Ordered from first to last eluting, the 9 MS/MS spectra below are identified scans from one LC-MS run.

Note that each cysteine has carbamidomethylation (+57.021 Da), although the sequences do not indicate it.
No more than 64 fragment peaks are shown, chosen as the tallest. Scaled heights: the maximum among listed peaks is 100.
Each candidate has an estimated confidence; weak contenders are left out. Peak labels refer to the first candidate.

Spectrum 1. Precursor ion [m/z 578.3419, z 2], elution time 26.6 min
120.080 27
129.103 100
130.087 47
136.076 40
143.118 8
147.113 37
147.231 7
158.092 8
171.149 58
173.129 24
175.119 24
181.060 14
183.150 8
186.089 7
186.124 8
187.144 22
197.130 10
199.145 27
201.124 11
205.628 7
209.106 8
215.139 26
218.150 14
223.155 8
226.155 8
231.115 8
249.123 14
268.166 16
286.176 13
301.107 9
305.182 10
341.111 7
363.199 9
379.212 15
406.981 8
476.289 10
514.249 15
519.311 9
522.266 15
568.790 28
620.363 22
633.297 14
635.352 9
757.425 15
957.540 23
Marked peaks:
y_1 +K: 147.113
y_2 +A: 218.150
y_3 +S: 305.182
y_5 +TI: 519.311
y_6 +T: 620.363
y_7 +H: 757.425
y_7++: 379.212
y_9 +SI: 957.540
b_2 +VV: 199.145
b_3 +S: 286.176
y_1-H2O: 129.103
y_1-NH3: 130.087
y_2-NH3: 201.124
b_3-H2O: 268.166
a_2: 171.149
Candidate: VVSIHTTISAK
Match confidence: confident, 99%
Monoisotopic mass: 1154.6659 Da | Precursor error: +2.9 ppm | Matched intensity: 51% | Residues the ladder does not order: T7-I8

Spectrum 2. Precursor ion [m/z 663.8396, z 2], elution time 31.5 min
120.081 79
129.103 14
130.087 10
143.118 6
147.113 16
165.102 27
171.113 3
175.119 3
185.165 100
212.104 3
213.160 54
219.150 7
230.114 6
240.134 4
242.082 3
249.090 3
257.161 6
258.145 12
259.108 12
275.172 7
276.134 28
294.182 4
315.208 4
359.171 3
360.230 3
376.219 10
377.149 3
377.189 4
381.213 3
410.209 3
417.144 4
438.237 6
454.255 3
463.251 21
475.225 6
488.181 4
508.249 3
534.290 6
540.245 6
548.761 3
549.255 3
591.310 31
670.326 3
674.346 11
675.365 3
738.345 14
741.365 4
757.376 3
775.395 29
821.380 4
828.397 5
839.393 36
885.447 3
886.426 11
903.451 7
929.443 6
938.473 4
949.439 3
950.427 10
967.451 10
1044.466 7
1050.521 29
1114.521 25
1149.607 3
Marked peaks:
y_1 +K: 147.113
y_2 +Q: 275.172
y_3 +T: 376.219
y_4 +S: 463.251
y_5 +A: 534.290
y_6 +G: 591.310
y_7 +M[+15.9949]: 738.345
y_8 +T: 839.393
y_9 +Q: 967.451
y_10 +F: 1114.521
b_2 +IV: 213.160
b_3 +F: 360.230
y_1-H2O: 129.103
y_1-NH3: 130.087
y_2-H2O: 257.161
y_2-NH3: 258.145
y_7-CH4SO: 674.346
y_8-CH4SO: 775.395
y_8-H2O: 821.380
y_9-CH4SO: 903.451
y_9-H2O: 949.439
y_9-NH3: 950.427
y_9-H2O++: 475.225
y_10-CH4SO: 1050.521
y_10-H2O++: 548.761
y_10-NH3++: 549.255
a_2: 185.165
int QT-H2O: 212.104
int QT: 230.114
int TM[+15.9949]: 249.090
int FQ: 276.134
int QTM[+15.9949]: 377.149
imm F: 120.081
Candidate: IVFQTM[+15.9949]GASTQK
Match confidence: confident, 99%
Monoisotopic mass: 1325.6649 Da | Precursor error: -0.2 ppm | Matched intensity: 78% | Residues the ladder does not order: I1-V2

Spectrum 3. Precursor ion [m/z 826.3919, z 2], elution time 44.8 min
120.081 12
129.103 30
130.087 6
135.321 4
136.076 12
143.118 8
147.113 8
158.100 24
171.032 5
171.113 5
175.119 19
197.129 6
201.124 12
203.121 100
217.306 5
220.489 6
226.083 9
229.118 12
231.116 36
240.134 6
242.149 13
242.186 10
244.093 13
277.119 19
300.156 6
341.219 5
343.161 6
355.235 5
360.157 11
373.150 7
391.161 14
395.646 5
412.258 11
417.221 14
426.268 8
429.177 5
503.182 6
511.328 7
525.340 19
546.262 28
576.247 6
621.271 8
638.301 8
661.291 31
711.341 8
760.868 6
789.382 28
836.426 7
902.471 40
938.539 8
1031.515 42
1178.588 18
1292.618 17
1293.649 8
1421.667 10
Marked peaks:
y_1 +R: 175.119
y_3 +QN: 417.221
y_4 +E: 546.262
y_5 +D: 661.291
y_6 +K: 789.382
y_7 +I: 902.471
y_8 +E: 1031.515
y_9 +F: 1178.588
y_10 +N: 1292.618
y_11 +E: 1421.667
y_11++: 711.341
y_12++ +V: 760.868
b_2 +MV: 231.116
b_3 +E: 360.157
b_5 +NF: 621.271
y_10-NH3++: 638.301
a_2: 203.121
int VE-CO: 201.124
int EN-H2O: 226.083
int VE: 229.118
int IK: 242.186
int EN: 244.093
int FE: 277.119
int VEN: 343.161
int ENF-H2O: 373.150
int ENF: 391.161
imm F: 120.081
Candidate: MVENFEIKDEQNR
Match confidence: confident, 99%
Monoisotopic mass: 1650.7672 Da | Precursor error: +1.3 ppm | Matched intensity: 69% | Residues the ladder does not order: Q11-N12

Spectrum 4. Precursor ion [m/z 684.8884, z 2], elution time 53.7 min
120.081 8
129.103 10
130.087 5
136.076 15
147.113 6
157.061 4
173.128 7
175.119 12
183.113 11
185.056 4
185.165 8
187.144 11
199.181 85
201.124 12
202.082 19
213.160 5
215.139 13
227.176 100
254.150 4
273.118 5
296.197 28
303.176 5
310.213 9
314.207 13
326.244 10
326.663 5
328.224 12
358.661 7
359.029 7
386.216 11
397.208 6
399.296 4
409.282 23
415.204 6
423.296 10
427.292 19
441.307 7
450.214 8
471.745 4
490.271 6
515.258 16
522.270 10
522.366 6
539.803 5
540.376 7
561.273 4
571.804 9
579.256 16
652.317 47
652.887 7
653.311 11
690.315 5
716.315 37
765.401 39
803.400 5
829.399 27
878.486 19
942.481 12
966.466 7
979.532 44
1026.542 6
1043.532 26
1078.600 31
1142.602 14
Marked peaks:
y_1 +R: 175.119
y_2 +Q: 303.176
y_3 +M[+15.9949]: 450.214
y_4 +E: 579.256
y_5 +H: 716.315
y_5++: 358.661
y_6 +L: 829.399
y_6++: 415.204
y_7 +L: 942.481
y_7++: 471.745
y_8 +T: 1043.532
y_8++: 522.270
y_9 +V: 1142.602
y_9++: 571.804
b_2 +IL: 227.176
b_3 +V: 326.244
b_4 +T: 427.292
b_5 +L: 540.376
y_3-CH4SO: 386.216
y_4-CH4SO: 515.258
y_5-CH4SO: 652.317
y_5-CH4SO++: 326.663
y_6-CH4SO: 765.401
y_7-CH4SO: 878.486
y_8-CH4SO: 979.532
y_8-CH4SO++: 490.271
y_9-CH4SO: 1078.600
y_9-CH4SO++: 539.803
b_4-H2O: 409.282
b_5-H2O: 522.366
a_2: 199.181
a_4: 399.296
p-CH4SO++: 652.887
int VT-CO: 173.128
int VT-H2O: 183.113
int LV-CO: 185.165
int TL-CO: 187.144
int VT: 201.124
int LV: 213.160
int TL: 215.139
int LVT-H2O: 296.197
int TLL-H2O: 310.213
int LVT: 314.207
int TLL: 328.224
Candidate: ILVTLLHEM[+15.9949]QR
Match confidence: confident, 99%
Monoisotopic mass: 1367.7595 Da | Precursor error: +2.0 ppm | Matched intensity: 85% | Residues the ladder does not order: none

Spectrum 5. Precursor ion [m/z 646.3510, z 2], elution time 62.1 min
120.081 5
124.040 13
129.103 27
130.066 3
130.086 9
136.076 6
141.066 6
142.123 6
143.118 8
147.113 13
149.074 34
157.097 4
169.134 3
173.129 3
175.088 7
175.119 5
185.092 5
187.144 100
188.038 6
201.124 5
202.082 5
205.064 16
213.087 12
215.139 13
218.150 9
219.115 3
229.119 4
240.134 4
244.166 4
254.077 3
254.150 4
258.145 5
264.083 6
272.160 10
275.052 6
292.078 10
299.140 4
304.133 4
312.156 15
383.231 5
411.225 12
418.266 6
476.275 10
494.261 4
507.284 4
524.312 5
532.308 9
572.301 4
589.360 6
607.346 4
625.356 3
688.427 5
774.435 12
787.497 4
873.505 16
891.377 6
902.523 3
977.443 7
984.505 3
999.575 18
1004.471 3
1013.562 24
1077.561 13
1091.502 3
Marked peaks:
y_1 +K: 147.113
y_2 +A: 218.150
y_4 +SI: 418.266
y_5 +N: 532.308
y_7 +EL: 774.435
y_8 +V: 873.505
y_10 +GM[+15.9949]: 1077.561
b_2 +TI: 215.139
b_3 +G: 272.160
y_1-H2O: 129.103
y_1-NH3: 130.086
y_2-NH3: 201.124
y_10-CH4SO: 1013.562
b_3-H2O: 254.150
a_2: 187.144
a_3: 244.166
int GM[+15.9949]V: 304.133
Candidate: TIGM[+15.9949]VELNSIAK
Match confidence: confident, 99%
Monoisotopic mass: 1290.6853 Da | Precursor error: +1.6 ppm | Matched intensity: 46% | Residues the ladder does not order: T1-I2, E6-L7, S9-I10

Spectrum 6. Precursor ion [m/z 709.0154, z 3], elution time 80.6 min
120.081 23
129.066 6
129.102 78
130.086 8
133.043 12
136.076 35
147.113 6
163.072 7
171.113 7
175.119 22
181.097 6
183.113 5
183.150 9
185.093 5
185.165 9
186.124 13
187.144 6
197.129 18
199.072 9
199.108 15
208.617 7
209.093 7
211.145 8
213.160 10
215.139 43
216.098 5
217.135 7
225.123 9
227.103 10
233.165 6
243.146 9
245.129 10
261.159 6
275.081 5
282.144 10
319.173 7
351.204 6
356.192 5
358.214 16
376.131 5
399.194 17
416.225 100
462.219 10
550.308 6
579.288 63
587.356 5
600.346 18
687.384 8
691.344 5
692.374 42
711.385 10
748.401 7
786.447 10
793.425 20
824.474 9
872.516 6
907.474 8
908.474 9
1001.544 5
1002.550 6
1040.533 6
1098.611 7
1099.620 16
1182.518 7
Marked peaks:
y_1 +R: 175.119
y_3 +GS: 319.173
y_4 +P: 416.225
y_4++: 208.617
y_5 +Y: 579.288
y_6 +L: 692.374
y_7 +T: 793.425
y_10 +DCN: 1182.518
b_2-H2O: 225.123
b_3-H2O: 282.144
b_7-H2O: 711.385
b_7-H2O++: 356.192
b_8-H2O: 824.474
b_10-H2O: 1040.533
a_2: 215.139
int LG: 171.113
int GK: 186.124
int NT: 216.098
int PF-CO: 217.135
int FL-CO: 233.165
int GGK: 243.146
int PF: 245.129
int FL: 261.159
int CN: 275.081
int PFL: 358.214
int CNT: 376.131
imm F: 120.081
imm C(cam): 133.043
imm Y: 136.076
Candidate: ELGGKPFLTDCNTLYPGSR
Match confidence: fairly confident, 90%
Monoisotopic mass: 2124.0310 Da | Precursor error: -3.1 ppm | Matched intensity: 58% | Residues the ladder does not order: E1-T9, D10-N12, G17-S18

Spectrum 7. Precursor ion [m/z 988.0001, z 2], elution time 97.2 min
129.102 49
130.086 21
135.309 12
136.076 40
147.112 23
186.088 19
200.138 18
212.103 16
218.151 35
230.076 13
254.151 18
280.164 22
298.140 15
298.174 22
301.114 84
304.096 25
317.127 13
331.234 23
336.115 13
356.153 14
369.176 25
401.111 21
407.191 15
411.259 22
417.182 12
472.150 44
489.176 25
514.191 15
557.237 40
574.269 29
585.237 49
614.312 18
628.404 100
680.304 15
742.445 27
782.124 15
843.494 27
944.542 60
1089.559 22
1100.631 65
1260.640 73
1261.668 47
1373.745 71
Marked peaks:
y_1 +K: 147.112
y_2 +A: 218.151
y_3 +I: 331.234
y_6 +PSL: 628.404
y_7 +N: 742.445
y_8 +T: 843.494
y_9 +T: 944.542
y_11 +GV: 1100.631
y_13 +IC: 1373.745
b_2 +AN: 186.088
b_3 +D: 301.114
b_5 +MG: 489.176
y_1-H2O: 129.102
y_1-NH3: 130.086
y_2-H2O: 200.138
b_5-NH3: 472.150
b_6-NH3: 585.237
int NP: 212.103
int ND: 230.076
int PSL-H2O: 280.164
int PSL: 298.174
int DMG: 304.096
int CGV: 317.127
int PSLI: 411.259
int DMGI: 417.182
Candidate: ANDMGIICGVTTNPSLIAK
Match confidence: confident, 99%
Monoisotopic mass: 1973.9914 Da | Precursor error: -2.9 ppm | Matched intensity: 66% | Residues the ladder does not order: A1-N2, M4-G5, I7-C8, G9-V10, P14-L16

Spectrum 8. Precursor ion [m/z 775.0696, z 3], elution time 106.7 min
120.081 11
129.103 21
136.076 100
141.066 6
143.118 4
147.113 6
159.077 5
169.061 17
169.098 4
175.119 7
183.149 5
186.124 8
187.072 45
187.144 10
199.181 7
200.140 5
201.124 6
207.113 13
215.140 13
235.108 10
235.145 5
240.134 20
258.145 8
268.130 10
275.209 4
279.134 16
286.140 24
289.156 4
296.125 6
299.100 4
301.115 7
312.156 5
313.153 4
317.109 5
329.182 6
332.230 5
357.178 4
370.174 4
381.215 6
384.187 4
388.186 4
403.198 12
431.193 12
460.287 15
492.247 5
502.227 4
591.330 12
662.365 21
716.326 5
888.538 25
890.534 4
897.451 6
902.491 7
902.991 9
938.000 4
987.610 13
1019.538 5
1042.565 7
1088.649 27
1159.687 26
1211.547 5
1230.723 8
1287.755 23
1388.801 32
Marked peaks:
y_1 +K: 147.113
y_2 +K: 275.209
y_3 +G: 332.230
y_5 +GA: 460.287
y_6 +M: 591.330
y_7 +A: 662.365
y_9 +IL: 888.538
y_10 +V: 987.610
y_11 +T: 1088.649
y_12 +A: 1159.687
y_13 +A: 1230.723
y_14 +G: 1287.755
y_15 +T: 1388.801
y_20++: 902.491
y_21++ +A: 938.000
y_22++ +Y: 1019.538
b_2 +EG: 187.072
b_3 +V: 286.140
y_1-H2O: 129.103
b_2-H2O: 169.061
b_3-H2O: 268.130
b_4-H2O: 431.193
b_5-H2O: 502.227
a_2: 159.077
a_3: 258.145
int GK: 186.124
int VT: 201.124
int YA-CO: 207.113
int YA: 235.108
int AGGD: 301.115
int GGDS: 317.109
int VTGA: 329.182
imm Y: 136.076
y_20++ 13C: 902.991
Candidate: EGVYAGGDSVTGAATVILAMGAGKK
Match confidence: confident, 99%
Monoisotopic mass: 2322.1889 Da | Precursor error: -0.8 ppm | Matched intensity: 73% | Residues the ladder does not order: E1-G2, G6-V10, G21-A22

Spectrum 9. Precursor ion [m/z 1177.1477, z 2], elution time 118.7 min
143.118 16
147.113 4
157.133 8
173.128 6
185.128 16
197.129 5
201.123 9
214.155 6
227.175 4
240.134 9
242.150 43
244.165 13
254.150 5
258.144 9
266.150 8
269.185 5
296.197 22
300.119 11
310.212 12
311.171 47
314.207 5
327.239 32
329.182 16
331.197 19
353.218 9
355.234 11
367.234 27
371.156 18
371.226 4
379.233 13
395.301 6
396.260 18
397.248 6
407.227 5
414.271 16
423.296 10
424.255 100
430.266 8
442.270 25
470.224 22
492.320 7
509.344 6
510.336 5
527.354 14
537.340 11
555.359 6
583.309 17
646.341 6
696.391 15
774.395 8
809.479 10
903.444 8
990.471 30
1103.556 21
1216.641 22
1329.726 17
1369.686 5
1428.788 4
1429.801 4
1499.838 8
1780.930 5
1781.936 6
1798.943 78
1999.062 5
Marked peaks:
y_1 +K: 147.113
y_2 +P: 244.165
y_3 +S: 331.197
y_4 +V: 430.266
y_6 +TD: 646.341
y_7 +Q: 774.395
y_8 +E: 903.444
y_9 +S: 990.471
y_10 +L: 1103.556
y_11 +L: 1216.641
y_12 +I: 1329.726
y_13 +V: 1428.788
y_14 +A: 1499.838
y_17 +PSD: 1798.943
y_19 +SI: 1999.062
b_2 +LA: 185.128
b_3 +G: 242.150
b_4 +I: 355.234
b_5 +S: 442.270
y_17-H2O: 1780.930
b_5-H2O: 424.255
b_6-H2O: 537.340
a_2: 157.133
a_3: 214.155
a_4: 327.239
a_5: 414.271
int IS-CO: 173.128
int IS: 201.123
int IL: 227.175
int GIS-H2O: 240.134
int GIS: 258.144
int ISI-H2O: 296.197
int PSD: 300.119
int ISI: 314.207
int AGIS: 329.182
int PSDA: 371.156
int GISI: 371.226
int PSDAV: 470.224
int PSDAVI: 583.309
y_13 13C: 1429.801
y_17-H2O 13C: 1781.936
Candidate: LAGISIPSDAVILLSEQTDVSPK
Match confidence: confident, 99%
Monoisotopic mass: 2352.2788 Da | Precursor error: +0.9 ppm | Matched intensity: 73% | Residues the ladder does not order: L1-A2, P7-D9, T18-D19

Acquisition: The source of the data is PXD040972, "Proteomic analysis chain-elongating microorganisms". A chain-elongating enrichment culture dominated by Clostridium kluyveri was grown in batch bioreactors with ethanol as the only substrate (or with added acetate or butyrate) to test whether the catabolic stoichiometry shifts, for example to direct ethanol-to-hexanoate conversion. Whole-cell shotgun proteomics compared biomass from the inoculum with samples taken at the start of later metabolic phases of the ethanol-only batch, each injected in technical replicate. Experimental condition: organism: Clostridium kluyveri-dominated enrichment culture; material: cell pellet; medium: mineral medium. Protein digestion was performed with trypsin. The mass spectrometer used was Q Exactive, with HCD as the fragmentation method.